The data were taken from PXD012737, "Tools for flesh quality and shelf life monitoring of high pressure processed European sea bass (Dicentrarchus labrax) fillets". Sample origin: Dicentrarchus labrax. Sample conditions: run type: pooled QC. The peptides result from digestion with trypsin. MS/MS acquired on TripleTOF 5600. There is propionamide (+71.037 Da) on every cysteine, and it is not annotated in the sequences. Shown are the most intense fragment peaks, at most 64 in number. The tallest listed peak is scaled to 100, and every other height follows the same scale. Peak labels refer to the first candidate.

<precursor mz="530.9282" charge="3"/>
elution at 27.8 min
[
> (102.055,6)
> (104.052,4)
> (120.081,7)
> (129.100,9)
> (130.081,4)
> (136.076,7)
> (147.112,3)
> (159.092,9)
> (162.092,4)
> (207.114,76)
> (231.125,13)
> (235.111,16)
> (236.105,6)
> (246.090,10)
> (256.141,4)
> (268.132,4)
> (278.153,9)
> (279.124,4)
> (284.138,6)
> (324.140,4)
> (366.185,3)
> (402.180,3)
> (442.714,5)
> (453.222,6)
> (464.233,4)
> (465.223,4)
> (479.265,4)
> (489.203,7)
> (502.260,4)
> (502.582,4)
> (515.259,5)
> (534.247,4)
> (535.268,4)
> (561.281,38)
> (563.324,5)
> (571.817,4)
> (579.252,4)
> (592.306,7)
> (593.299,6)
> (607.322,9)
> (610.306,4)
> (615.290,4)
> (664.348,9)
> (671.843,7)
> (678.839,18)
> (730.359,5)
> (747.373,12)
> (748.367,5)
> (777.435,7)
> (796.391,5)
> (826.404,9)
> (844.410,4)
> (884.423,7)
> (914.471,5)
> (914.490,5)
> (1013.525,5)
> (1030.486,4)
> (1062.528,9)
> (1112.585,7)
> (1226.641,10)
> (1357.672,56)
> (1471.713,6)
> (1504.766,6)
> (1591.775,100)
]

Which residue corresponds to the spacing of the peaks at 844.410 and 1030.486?
Measured gap 186.076 versus residue mass 186.079: a match to tryptophan (W).

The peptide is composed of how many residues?
It has 12 residues.

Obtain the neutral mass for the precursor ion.
M = (m/z − 1.00728) × 3 = 1589.763 Da.

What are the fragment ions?
a2 207.114
y4 561.281
y10^2 678.839
b2 235.111
y5 747.373
imm W 159.092
b7-H2O 826.404
y2 278.153
y6 884.423
imm F 120.081
y6^2 442.714
b7 844.410
b8 1030.486
imm M 104.052
y3 464.233
b5 579.252
y1 147.112

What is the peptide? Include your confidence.
SFMNVKHWPWMK
Certainty: 99%

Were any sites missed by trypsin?
missed=1; after K6.

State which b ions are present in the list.
b2, b5, b7 and b8.

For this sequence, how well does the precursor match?
Referenced to the computed m/z of 530.9285, the error is -0.5 ppm.

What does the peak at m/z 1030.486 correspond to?
The peak at m/z 1030.486 is b8: the first 8 residues (SFMNVKHW), charge 1+.